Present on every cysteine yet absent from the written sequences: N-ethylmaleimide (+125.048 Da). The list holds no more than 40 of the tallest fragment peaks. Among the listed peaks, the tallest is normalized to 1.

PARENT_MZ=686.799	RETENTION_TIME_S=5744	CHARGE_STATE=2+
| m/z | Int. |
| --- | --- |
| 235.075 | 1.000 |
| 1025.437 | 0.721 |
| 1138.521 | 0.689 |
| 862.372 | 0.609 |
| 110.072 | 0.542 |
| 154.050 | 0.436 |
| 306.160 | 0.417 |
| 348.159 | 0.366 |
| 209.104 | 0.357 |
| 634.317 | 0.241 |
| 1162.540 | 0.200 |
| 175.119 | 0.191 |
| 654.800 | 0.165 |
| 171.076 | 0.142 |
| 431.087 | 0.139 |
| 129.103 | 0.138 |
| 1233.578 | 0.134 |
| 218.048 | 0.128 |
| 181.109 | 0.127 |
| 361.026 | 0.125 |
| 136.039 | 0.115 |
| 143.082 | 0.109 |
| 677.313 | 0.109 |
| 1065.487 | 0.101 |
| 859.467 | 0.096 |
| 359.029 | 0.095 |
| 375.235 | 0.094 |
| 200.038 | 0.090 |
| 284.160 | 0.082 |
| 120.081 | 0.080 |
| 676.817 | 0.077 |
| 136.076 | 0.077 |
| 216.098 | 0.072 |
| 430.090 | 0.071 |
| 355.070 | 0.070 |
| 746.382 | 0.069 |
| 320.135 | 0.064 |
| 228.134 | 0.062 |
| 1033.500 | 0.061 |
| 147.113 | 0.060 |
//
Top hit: SM[Oxidation]LYCGSDVTR (near certain)
Modifications: oxidation on M2
Chemical formula: C56H89N15O21S2
Calculated mass: 1371.5799 Da
Intensity explained: 51%
Bond coverage: 6 of 10
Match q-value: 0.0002
Protein match: Putative helicase Ski2 (tst, Q9BI21)
Location: 357-367
Order taken from the database: S1-M2, G6-D8, V9-T10
Identified fragments:
136.076,imm Y
171.076,b2-CH4SO
175.119,y1
235.075,b2
284.160,b3-CH4SO
348.159,b3
375.235,y3
634.317,y6
654.800,p-CH4SO(2+)
862.372,y7
1025.437,y8
1138.521,y9

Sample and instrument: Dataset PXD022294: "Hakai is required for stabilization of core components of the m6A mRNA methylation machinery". The specimen is from Drosophila melanogaster. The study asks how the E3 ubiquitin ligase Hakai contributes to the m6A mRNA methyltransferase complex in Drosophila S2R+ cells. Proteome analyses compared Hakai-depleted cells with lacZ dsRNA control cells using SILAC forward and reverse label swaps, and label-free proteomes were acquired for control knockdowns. Proteins were cut into peptides with trypsin. Instrument and fragmentation method: Q Exactive Plus, HCD.